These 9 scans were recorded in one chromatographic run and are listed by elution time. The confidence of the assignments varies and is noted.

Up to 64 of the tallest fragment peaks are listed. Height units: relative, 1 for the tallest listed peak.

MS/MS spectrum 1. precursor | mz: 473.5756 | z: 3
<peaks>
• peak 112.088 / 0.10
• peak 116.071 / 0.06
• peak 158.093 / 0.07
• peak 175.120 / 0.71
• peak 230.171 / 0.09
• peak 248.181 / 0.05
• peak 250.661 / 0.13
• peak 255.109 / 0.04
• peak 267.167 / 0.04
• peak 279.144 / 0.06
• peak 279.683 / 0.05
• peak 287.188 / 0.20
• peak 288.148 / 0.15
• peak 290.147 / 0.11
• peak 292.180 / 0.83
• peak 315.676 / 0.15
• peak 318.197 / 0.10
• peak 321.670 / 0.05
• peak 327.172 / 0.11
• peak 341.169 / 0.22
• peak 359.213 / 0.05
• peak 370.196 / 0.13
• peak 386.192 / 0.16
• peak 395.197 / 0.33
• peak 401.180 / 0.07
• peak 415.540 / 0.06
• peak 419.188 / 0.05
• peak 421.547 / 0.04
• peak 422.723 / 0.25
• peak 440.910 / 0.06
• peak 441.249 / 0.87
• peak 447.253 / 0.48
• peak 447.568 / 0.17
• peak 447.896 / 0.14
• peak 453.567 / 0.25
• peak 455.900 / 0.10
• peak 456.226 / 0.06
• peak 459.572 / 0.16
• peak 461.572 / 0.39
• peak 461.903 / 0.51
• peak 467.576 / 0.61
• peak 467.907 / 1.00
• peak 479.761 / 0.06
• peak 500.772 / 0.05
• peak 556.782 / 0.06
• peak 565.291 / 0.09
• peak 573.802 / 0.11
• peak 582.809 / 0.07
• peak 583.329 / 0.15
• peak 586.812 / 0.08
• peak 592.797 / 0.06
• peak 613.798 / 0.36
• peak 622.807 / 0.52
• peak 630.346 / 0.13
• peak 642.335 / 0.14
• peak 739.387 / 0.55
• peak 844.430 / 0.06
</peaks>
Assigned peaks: 175.120 [y1 +R]; 290.147 [y2 +D]; 419.188 [y3 +E]; 288.148 [y4++ +R]; 395.197 [y6++ +VD]; 359.213 [b1 +(+229.16)-E]; 630.346 [b3 +RD]; 315.676 [b3++]; 844.430 [b5 +VD]; 422.723 [b5++]; 500.772 [b6++ +R]; 565.291 [b7++ +E]; 622.807 [b8++ +D]; 158.093 [y1-NH3]; 401.180 [y3-H2O]; 279.144 [y4-H2O++]; 386.192 [y6-H2O++]; 556.782 [b7-NH3++]; 613.798 [b8-H2O++]; 467.576 [p-H2O+++]; 467.907 [p-NH3+++]; 112.088 [imm. R-NH3]; 230.171 [whole tag]
Interpretation: (+229.16)-ERDVDREDR
Certainty: 0.95
PTMs: a TMT 6/10/11-plex tag on the N-terminus
Formula: C53[13C]4H96N19[15N]O22
Monoisotopic mass: 1417.7113 Da
Precursor error: -4.4 ppm
Matched intensity: 44%
From protein: Eukaryotic translation initiation factor 3 subunit A (EIF3A, Q14152)
Protein positions: 1230-1238
Organism: Homo sapiens

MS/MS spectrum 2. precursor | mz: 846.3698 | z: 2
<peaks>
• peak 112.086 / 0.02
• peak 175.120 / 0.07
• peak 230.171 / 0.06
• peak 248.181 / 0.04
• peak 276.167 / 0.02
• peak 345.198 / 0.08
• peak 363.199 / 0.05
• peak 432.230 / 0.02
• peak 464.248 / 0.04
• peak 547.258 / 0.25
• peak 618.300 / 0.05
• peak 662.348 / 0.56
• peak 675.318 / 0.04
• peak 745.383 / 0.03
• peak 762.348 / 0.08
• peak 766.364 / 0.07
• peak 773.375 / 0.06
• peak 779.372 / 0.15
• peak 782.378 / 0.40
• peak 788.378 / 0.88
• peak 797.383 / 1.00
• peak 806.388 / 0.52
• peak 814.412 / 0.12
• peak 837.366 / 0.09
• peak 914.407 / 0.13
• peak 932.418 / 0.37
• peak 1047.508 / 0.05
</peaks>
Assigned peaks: 175.120 [y1 +R]; 276.167 [y2 +T]; 363.199 [y3 +S]; 464.248 [y4 +T]; 662.348 [y6 +PT]; 345.198 [b1 +(+229.16)-D]; 432.230 [b2 +S]; 547.258 [b3 +D]; 618.300 [b4 +A]; 675.318 [b5 +G]; 762.348 [b6 +S]; 745.383 [y7-H3PO4]; 1047.508 [y11-H3PO4]; 932.418 [b8-H3PO4]; 797.383 [p-H3PO4++]; 837.366 [p-H2O++]; 112.086 [imm. R-NH3]; 230.171 [whole tag]
Interpretation: (+229.16)-DSDAGSST(+79.97)PTTSTR
Certainty: 0.90
Could also be: (+229.16)-DSDAGSS(+79.97)TPTTSTR [0.05]
Same sequence; the site is what is uncertain.
PTMs: a TMT 6/10/11-plex tag on the N-terminus and phosphorylation on T8
Formula: C60[13C]4H108N18[15N]O32P
Monoisotopic mass: 1690.7250 Da
Precursor error: +0.0 ppm
Matched intensity: 55%
From protein: SWI/SNF-related matrix-associated actin-dependent regulator of chromatin subfamily A member 4 (SMARCA4, P51532)
Protein positions: 1416-1429
Organism: Homo sapiens

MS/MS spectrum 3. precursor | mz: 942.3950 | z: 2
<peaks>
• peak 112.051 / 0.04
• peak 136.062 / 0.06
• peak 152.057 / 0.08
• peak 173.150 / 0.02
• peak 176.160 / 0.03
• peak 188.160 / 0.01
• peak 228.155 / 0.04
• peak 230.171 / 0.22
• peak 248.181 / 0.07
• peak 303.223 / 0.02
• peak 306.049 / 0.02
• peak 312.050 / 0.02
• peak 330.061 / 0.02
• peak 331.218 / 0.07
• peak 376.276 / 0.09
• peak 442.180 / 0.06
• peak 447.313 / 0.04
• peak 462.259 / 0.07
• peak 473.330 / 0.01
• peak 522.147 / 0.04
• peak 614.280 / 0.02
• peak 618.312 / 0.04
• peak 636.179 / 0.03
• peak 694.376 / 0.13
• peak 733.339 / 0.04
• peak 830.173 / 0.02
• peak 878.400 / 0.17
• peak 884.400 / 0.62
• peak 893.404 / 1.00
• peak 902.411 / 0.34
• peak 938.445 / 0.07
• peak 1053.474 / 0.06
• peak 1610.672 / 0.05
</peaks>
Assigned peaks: 376.276 [y1 +K(+229.16)]; 447.313 [y2 +A]; 694.376 [y4 +C(+57.02)S]; 938.445 [y6 +ED]; 1053.474 [y7 +D]; 331.218 [b1 +(+229.16)-T]; 462.259 [b2 +M]; 618.312 [b4-H3PO4]; 733.339 [b5-H3PO4]; 303.223 [a1]; 893.404 [p-H3PO4++]; 230.171 [whole tag]
Interpretation: (+229.16)-TMSS(+79.97)DDEDC(+57.02)SAK(+229.16)
Certainty: 0.55
Could also be: (+229.16)-TMS(+79.97)SDDEDC(+57.02)SAK(+229.16) [0.40]
Same sequence; the site is what is uncertain.
From protein: Integrator complex subunit 10 (INTS10, Q9NVR2)
Protein positions: 379-390
Organism: Homo sapiens

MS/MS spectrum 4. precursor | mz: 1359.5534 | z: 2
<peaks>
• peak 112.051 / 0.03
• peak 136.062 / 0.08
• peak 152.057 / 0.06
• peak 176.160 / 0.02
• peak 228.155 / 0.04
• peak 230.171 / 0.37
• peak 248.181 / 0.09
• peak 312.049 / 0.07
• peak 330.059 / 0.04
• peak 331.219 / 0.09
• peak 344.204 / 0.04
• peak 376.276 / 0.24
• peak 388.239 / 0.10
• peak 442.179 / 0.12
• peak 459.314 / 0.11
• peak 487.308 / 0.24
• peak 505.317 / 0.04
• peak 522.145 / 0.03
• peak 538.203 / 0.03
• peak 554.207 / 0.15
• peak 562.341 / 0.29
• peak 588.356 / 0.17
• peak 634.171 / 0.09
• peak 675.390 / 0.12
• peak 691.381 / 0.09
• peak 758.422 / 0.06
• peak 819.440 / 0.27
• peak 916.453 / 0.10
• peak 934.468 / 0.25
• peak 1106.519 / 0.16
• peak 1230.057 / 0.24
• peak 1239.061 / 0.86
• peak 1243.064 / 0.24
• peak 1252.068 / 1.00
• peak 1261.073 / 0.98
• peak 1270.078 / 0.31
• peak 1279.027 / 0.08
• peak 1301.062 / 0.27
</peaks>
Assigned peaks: 376.276 [y1 +K(+229.16)]; 505.317 [y2 +E]; 562.341 [y3 +G]; 691.381 [y4 +E]; 819.440 [y5 +Q]; 934.468 [y6 +D]; 1106.519 [y8 +GD]; 331.219 [b1 +(+229.16)-T]; 388.239 [b2 +G]; 487.308 [b3 +V]; 588.356 [b4 +T]; 675.390 [b5 +S]; 916.453 [y6-H2O]; 758.422 [b6-H3PO4]; 459.314 [a3]; 230.171 [whole tag]
Interpretation: (+229.16)-TGVTST(+79.97)S(+79.97)DSEEEGDDQEGEK(+229.16)
Certainty: 0.40
Could also be: (+229.16)-TGVTSTS(+79.97)DS(+79.97)EEEGDDQEGEK(+229.16) [0.30]; (+229.16)-TGVTST(+79.97)SDS(+79.97)EEEGDDQEGEK(+229.16) [0.25]
Same sequence; the site is what is uncertain.
From protein: PC4 and SFRS1-interacting protein (PSIP1, O75475)
Protein positions: 267-286
Organism: Homo sapiens

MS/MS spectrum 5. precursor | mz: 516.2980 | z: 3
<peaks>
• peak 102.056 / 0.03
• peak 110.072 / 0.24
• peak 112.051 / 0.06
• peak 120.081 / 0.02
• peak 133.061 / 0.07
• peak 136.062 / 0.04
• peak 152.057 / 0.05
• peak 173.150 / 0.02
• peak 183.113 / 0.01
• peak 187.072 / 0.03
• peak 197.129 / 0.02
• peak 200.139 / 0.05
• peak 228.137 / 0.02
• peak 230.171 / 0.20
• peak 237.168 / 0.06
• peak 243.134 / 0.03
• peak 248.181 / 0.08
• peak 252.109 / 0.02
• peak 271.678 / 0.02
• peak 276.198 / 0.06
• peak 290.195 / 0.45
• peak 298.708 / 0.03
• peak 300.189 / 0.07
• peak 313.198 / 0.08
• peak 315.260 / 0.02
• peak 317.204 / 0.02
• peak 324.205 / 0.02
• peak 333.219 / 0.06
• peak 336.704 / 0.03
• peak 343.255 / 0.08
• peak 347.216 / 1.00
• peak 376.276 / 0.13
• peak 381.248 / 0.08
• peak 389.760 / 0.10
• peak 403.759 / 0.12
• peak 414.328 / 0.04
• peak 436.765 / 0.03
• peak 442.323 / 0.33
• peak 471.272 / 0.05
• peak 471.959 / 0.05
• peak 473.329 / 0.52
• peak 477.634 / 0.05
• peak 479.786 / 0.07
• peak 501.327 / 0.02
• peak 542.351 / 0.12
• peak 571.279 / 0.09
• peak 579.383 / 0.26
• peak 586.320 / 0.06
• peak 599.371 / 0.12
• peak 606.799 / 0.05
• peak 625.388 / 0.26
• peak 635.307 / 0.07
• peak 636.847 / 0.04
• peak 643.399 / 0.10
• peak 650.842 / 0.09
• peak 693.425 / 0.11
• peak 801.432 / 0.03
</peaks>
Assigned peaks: 376.276 [y1 +K(+229.16)]; 473.329 [y2 +P]; 237.168 [y2++]; 343.255 [b1 +(+229.16)-L]; 442.323 [b2 +V]; 579.383 [b3 +H]; 290.195 [b3++]; 693.425 [b4 +N]; 347.216 [b4++]; 403.759 [b5++ +L]; 542.351 [y3-H3PO4]; 271.678 [y3-H3PO4++]; 643.399 [y4-H3PO4]; 315.260 [a1]; 414.328 [a2]; 200.139 [int NL-CO]; 228.137 [int NL]; 252.109 [int HN]; 110.072 [imm. H]; 230.171 [whole tag]
Interpretation: (+229.16)-LVHNLTS(+79.97)PK(+229.16)
Certainty: 0.98
PTMs: a TMT 6/10/11-plex tag on the N-terminus, phosphorylation on S7 and a TMT 6/10/11-plex tag on K9
Formula: C61[13C]8H118N15[15N]2O20P
Monoisotopic mass: 1545.8686 Da
Precursor error: +2.3 ppm
Matched intensity: 65%
From protein: Intermembrane lipid transfer protein VPS13B (VPS13B, Q7Z7G8)
Protein positions: 3046-3054
Organism: Homo sapiens

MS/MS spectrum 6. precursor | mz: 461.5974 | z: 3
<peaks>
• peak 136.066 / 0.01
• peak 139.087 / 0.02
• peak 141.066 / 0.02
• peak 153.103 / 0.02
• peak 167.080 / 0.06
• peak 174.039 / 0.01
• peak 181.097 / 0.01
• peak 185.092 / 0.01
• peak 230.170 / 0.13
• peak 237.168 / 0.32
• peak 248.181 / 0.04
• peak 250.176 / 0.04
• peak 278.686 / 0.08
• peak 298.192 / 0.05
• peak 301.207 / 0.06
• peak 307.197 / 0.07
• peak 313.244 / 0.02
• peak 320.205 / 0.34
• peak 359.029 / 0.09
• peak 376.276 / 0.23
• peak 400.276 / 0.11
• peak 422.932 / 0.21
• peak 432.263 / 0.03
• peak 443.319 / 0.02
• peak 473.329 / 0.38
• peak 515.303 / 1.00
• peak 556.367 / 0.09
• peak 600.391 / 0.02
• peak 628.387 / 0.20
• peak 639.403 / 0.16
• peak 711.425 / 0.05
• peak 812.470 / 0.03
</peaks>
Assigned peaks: 376.276 [y1 +K(+229.16)]; 473.329 [y2 +P]; 237.168 [y2++]; 301.207 [b1 +(+229.16)-A]; 400.276 [b2 +V]; 515.303 [b3 +D]; 628.387 [b4 +I]; 556.367 [y3-H3PO4]; 278.686 [y3-H3PO4++]; 711.425 [b5-H2O]; 812.470 [b6-H3PO4]; 600.391 [a4]; 230.170 [whole tag]
Interpretation: (+229.16)-AVDITT(+79.97)PK(+229.16)
Certainty: 0.98
PTMs: a TMT 6/10/11-plex tag on the N-terminus, phosphorylation on T6 and a TMT 6/10/11-plex tag on K8
Formula: C53[13C]8H106N11[15N]2O20P
Monoisotopic mass: 1381.7624 Da
Precursor error: +5.8 ppm
Matched intensity: 68%
From protein: PC4 and SFRS1-interacting protein (PSIP1, O75475)
Protein positions: 136-143
Organism: Homo sapiens

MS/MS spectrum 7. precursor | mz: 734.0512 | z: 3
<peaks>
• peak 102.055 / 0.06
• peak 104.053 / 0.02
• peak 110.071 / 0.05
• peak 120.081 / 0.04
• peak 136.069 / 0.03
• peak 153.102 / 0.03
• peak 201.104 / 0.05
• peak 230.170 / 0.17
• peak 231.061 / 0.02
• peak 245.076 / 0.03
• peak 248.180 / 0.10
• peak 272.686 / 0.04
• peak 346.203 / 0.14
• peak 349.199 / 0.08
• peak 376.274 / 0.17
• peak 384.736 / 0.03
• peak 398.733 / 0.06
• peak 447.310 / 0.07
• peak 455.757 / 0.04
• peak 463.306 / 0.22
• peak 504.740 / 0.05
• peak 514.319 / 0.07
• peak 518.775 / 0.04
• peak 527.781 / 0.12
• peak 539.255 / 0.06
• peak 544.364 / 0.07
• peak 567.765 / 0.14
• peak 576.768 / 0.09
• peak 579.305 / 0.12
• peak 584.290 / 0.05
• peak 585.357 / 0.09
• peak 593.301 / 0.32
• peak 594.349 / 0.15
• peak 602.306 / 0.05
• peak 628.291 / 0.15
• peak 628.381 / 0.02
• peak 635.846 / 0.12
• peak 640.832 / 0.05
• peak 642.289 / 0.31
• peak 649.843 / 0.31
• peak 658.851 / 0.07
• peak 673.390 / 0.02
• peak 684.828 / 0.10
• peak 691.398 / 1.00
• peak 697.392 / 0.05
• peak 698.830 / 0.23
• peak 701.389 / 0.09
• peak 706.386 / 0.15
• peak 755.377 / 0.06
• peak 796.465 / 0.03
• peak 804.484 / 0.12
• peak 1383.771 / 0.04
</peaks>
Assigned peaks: 376.274 [y1 +K(+229.16)]; 463.306 [y2 +S]; 594.349 [y3 +M]; 691.398 [y4 +P]; 346.203 [y4++]; 804.484 [y5 +L]; 504.740 [b6++]; 576.768 [b8++ +SG]; 642.289 [b9++ +M]; 698.830 [b10++ +L]; 755.377 [b11++ +L]; 673.390 [y4-H2O]; 697.392 [b4-H3PO4]; 349.199 [b4-H3PO4++]; 796.465 [b5-H3PO4]; 398.733 [b5-H3PO4++]; 455.757 [b6-H3PO4++]; 539.255 [b7-H2O++]; 527.781 [b8-H3PO4++]; 567.765 [b8-H2O++]; 593.301 [b9-H3PO4++]; 649.843 [b10-H3PO4++]; 706.386 [b11-H3PO4++]; 701.389 [p-H3PO4+++]; 104.053 [imm. M]; 230.170 [whole tag]
Interpretation: (+229.16)-RQNS(+79.97)VNSGMLLPMSK(+229.16)
Certainty: 0.99
PTMs: a TMT 6/10/11-plex tag on the N-terminus, phosphorylation on S4 and a TMT 6/10/11-plex tag on K15
Formula: C84[13C]8H161N24[15N]2O29PS2
Monoisotopic mass: 2199.1311 Da
Precursor error: +0.3 ppm
Matched intensity: 73%
From protein: PH domain leucine-rich repeat-containing protein phosphatase 2 (PHLPP2, Q6ZVD8)
Protein positions: 1207-1221
Organism: Homo sapiens

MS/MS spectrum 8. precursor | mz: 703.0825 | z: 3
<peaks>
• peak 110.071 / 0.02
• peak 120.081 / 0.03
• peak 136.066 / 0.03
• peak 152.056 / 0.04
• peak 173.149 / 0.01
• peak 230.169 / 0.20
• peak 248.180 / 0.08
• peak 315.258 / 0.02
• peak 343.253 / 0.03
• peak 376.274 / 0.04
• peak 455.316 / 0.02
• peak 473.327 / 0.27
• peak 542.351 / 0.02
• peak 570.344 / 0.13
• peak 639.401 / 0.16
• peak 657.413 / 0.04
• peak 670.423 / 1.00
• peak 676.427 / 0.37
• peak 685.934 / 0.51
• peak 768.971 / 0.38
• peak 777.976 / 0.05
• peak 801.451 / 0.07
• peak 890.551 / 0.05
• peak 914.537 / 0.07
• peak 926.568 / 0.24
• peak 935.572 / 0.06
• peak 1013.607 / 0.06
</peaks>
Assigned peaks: 376.274 [y1 +K(+229.16)]; 473.327 [y2 +P]; 343.253 [b1 +(+229.16)-L]; 801.451 [b5]; 914.537 [b6 +I]; 1013.607 [b7 +V]; 685.934 [b8++ +K(+229.16)]; 455.316 [y2-H2O]; 542.351 [y3-H3PO4]; 639.401 [y4-H3PO4]; 768.971 [b10-H3PO4++]; 315.258 [a1]; 670.423 [p-H3PO4+++]; 230.169 [whole tag]
Interpretation: (+229.16)-LEVTEIVK(+229.16)PS(+79.97)PK(+229.16)
Certainty: 0.99
PTMs: a TMT 6/10/11-plex tag on the N-terminus, a TMT 6/10/11-plex tag on K8, phosphorylation on S10 and a TMT 6/10/11-plex tag on K12
Formula: C85[13C]12H167N17[15N]3O28P
Monoisotopic mass: 2106.2310 Da
Precursor error: -2.5 ppm
Matched intensity: 71%
From protein: E3 ubiquitin-protein ligase RBBP6 (RBBP6, Q7Z6E9)
Protein positions: 1170-1181
Organism: Homo sapiens

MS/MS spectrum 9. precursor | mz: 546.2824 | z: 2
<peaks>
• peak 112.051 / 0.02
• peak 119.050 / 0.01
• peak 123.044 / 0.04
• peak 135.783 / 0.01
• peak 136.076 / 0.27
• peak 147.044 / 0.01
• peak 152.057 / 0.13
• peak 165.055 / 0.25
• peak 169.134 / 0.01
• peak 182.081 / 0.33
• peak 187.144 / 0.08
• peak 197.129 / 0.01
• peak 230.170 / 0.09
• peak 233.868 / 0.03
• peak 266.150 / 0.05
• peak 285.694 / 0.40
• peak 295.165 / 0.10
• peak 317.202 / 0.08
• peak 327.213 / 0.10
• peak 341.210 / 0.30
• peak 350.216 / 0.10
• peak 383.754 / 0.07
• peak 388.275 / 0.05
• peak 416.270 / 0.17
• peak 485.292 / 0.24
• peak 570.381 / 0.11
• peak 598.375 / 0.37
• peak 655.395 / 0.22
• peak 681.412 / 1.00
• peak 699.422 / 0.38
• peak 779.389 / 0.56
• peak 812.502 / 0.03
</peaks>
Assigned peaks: 182.081 [y1 +Y]; 295.165 [y2 +I]; 317.202 [b1 +(+229.16)-S]; 416.270 [b2 +V]; 485.292 [b3-H3PO4]; 598.375 [b4-H3PO4]; 699.422 [b5-H3PO4]; 779.389 [b5-H2O]; 812.502 [b6-H3PO4]; 388.275 [a2]; 136.076 [imm. Y]; 230.170 [whole tag]
Interpretation: (+229.16)-SVS(+79.97)LTIY
Certainty: 0.99
PTMs: a TMT 6/10/11-plex tag on the N-terminus and phosphorylation on S3
Formula: C44[13C]4H80N8[15N]O17P
Monoisotopic mass: 1090.5514 Da
Precursor error: -1.1 ppm
Matched intensity: 47%
From protein: Wee1-like protein kinase (WEE1, P30291)
Protein positions: 640-646
Organism: Homo sapiens

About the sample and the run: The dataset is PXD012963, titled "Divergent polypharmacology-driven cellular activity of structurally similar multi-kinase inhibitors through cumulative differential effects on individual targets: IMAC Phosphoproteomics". The sample was obtained from Homo sapiens. H1155 cells treated 3 h with 1 µM drug or DMSO; TMT 6-plex labelling, basic pH reversed-phase fractionation into 12 fractions, IMAC phosphopeptide enrichment; nano C18 LC, 120 min gradient, Q Exactive Plus data-dependent MS/MS. Recorded for this sample: strain: NCI-H1155; material: cells; health: lung cancer cell line; dose: 1 µM; time: 3 h; extract: IMAC phosphopeptide enrichment; tmt channels: DMSO vehicle, foretinib, cabozantinib (duplicates each). The peptides result from digestion with trypsin.